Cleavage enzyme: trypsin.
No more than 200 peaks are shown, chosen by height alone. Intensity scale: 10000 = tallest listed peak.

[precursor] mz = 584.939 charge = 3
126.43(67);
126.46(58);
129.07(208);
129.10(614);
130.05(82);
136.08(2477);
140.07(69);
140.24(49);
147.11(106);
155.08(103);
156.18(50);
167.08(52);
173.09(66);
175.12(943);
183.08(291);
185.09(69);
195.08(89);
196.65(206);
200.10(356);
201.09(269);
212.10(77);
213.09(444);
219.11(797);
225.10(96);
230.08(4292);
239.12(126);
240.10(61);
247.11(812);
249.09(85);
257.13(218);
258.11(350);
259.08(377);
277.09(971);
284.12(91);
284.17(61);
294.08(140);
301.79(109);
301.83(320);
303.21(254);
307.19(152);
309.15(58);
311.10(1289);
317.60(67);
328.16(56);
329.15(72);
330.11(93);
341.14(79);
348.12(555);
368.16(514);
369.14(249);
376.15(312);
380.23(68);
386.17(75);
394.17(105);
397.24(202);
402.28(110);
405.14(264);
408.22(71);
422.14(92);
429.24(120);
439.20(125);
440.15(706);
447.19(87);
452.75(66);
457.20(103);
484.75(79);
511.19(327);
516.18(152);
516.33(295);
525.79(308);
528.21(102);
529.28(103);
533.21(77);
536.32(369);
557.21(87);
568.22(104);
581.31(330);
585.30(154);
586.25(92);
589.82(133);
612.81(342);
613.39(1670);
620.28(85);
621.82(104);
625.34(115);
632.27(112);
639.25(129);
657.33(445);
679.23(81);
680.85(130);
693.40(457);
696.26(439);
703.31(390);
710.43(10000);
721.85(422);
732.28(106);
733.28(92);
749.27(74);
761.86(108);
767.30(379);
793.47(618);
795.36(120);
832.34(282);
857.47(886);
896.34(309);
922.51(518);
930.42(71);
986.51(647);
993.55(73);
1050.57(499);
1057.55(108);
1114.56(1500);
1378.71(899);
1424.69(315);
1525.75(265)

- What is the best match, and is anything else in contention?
  YM[Oxidation]EAQGAEM[Oxidation]PPNVKR
ID confidence: 99%
Other possibilities: nothing close

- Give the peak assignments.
  y6 = 710.43, immonium Y = 136.08, y5 = 613.39, y10 = 1114.56, b2 = 311.10, internal M[Oxidation]E = 277.09, y1 = 175.12, y13-CH4SO = 1378.71, y7 = 857.47, b2-CH4SO = 247.11, b3 = 440.15, y8 = 986.51, y7-CH4SO = 793.47, internal M[Oxidation]EA = 348.12, y8-CH4SO = 922.51, y10-CH4SO = 1050.57, y6-NH3 = 693.40, y12²⁺ = 657.33, b6 = 696.26, y13²⁺ = 721.85, b7-CH4SO = 703.31, b7 = 767.30, internal M[Oxidation]E-H2O = 259.08, internal PPNVK = 536.32, internal AQ = 200.10, internal GAE = 258.11, y11-H2O²⁺ = 612.81, b4 = 511.19, y13-H2O = 1424.69, b3-CH4SO = 376.15, b8 = 896.34, y4 = 516.33, internal EA-H2O = 183.08, b8-CH4SO = 832.34, internal EA = 201.09, y14-CH4SO = 1525.75, internal GAEM[Oxidation] = 405.14, y2 = 303.21, internal AQG = 257.13, internal GA = 129.07, y7-CH4SO²⁺ = 397.24, y5²⁺ = 307.19, y11-CH4SO²⁺ = 589.82, b5 = 639.25, y14²⁺ = 795.36, y7²⁺ = 429.24, y12-CH4SO²⁺ = 625.34, b6-CH4SO = 632.27, y3 = 402.28, y9 = 1057.55, y11²⁺ = 621.82, y9²⁺ = 529.28, internal M[Oxidation]EA-H2O = 330.11, b3-H2O = 422.14, internal M[Oxidation]E-CO = 249.09, b6-NH3 = 679.23, y8-H2O²⁺ = 484.75, internal PN = 212.10, internal EAQG = 386.17, y9-CH4SO = 993.55, internal EAQ = 329.15, internal EA-CO = 173.09, internal GAE-H2O = 240.10, internal PPN = 309.15, internal AQGA = 328.16

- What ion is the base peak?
  m/z 710.43 is identified as y6, representing the last 6 residues (PPNVKR), charge 1+.